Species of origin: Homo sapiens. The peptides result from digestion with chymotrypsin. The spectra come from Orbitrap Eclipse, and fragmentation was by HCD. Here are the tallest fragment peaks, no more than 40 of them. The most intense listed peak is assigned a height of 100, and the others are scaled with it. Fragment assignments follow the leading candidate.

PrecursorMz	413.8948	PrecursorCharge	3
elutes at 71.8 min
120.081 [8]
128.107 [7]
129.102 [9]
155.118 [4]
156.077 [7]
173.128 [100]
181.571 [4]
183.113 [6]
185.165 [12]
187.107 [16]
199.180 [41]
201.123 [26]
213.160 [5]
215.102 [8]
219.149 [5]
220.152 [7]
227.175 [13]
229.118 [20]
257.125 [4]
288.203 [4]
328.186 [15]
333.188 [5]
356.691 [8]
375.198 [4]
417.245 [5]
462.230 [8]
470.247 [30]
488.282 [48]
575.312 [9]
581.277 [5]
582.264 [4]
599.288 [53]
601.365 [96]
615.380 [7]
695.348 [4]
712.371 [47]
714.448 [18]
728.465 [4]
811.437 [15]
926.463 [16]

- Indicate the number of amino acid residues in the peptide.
  11 residues in total.

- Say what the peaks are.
  y1 +H: 156.077
y2 +T: 257.125
y4 +GR: 470.247
y5 +E: 599.288
y6 +L: 712.371
y6²⁺: 356.691
y7 +V: 811.437
y8 +D: 926.463
b2 +TV: 201.123
y5-H2O: 581.277
y5-NH3: 582.264
y6-NH3: 695.348
b2-H2O: 183.113
a2: 173.128
internal VL-CO: 185.165
internal DV-CO: 187.107
internal VL: 213.160
internal DV: 215.102
internal LD: 229.118
internal VLD: 328.186

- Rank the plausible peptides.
  TVLDVLEGRTH
How sure: confident, 99%

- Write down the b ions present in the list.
  b2.